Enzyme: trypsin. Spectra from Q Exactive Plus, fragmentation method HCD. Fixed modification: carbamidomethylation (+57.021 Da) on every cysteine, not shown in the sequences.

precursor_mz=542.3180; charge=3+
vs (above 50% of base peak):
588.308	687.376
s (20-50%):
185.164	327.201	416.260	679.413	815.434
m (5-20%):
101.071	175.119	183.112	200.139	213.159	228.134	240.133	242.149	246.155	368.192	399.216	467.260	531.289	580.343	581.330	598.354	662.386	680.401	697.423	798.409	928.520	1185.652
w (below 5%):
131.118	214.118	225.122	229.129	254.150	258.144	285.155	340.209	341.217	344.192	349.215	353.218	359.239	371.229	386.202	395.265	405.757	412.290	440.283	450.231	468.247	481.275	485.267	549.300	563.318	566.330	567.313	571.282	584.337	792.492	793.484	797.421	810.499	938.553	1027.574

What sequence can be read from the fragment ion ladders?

A precursor at m/z 542.3180 with charge 3+ means a neutral mass of 1623.932 Da.

Series: y; read from: C-terminus; start: water plus a proton (19.018):
y1 175.119: +156.101 = R
y2 246.155: +71.036 = A
y3 359.239: +113.084 = L/I
y4 416.260: +57.021 = G
y5 531.289: +115.029 = D
y6 588.308: +57.019 = G
y7 687.376: +99.068 = V
y8 815.434: +128.058 = Q
y9 928.520: +113.086 = L/I
y(n) 1185.652: +257.132 = perhaps A + W, or E + K, or R + T (order unknown)
Intact peptide (MH+) less the final y ion: 439.29 = a stretch that the mass alone does not identify

Reading from the N-terminal end, the b series starts at a proton (1.007):
b2 213.159: +212.152 = perhaps L/I + V (order unknown)
b3 327.201: +114.042 = N
b4 440.283: +113.082 = L/I
b6 598.354: +158.071 = perhaps A + S, or G + T (order unknown)
b7 697.423: +99.069 = V
b8 810.499: +113.076 = L/I

Together the steps give [gap 212.152]NL[gap 158.071]VLQVGDGLAR, with each open stretch written as its mass. Each L may be isoleucine.

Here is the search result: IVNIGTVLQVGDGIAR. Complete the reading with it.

The gap of 212.152 is IV, calculated 212.152.
The gap of 158.071 is GT, calculated 158.069.
The peptide's calculated mass is 1623.931 Da.

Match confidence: confident
Peak assignments:
  588.308 y6
  687.376 y7
  416.260 y4
  185.164 a2
  815.434 y8
  327.201 b3
  679.413 b7-H2O
  213.159 b2
  200.139 internal-NI-CO
  101.071 imm Q
  798.409 y8-NH3
  531.289 y5
  580.343 b6-H2O
  928.520 y9
  242.149 internal-LQ
  697.423 b7
  680.401 b7-NH3
  598.354 b6
  175.119 y1
  399.216 y8-H2O^2
  581.330 b6-NH3
  246.155 y2
  228.134 internal-NI
  1185.652 y12
  240.133 internal-GTV-H2O
  371.229 internal-IGTV
  797.421 y8-H2O
  341.217 internal-VLQ
  214.118 internal-VN
  386.202 internal-NIGT
  810.499 b8
  412.290 a4
  440.283 b4
  285.155 internal-NIG
  793.484 b8-NH3
  229.129 y2-NH3
  258.144 internal-GTV
  359.239 y3
  571.282 y6-NH3
  792.492 b8-H2O
  344.192 y7^2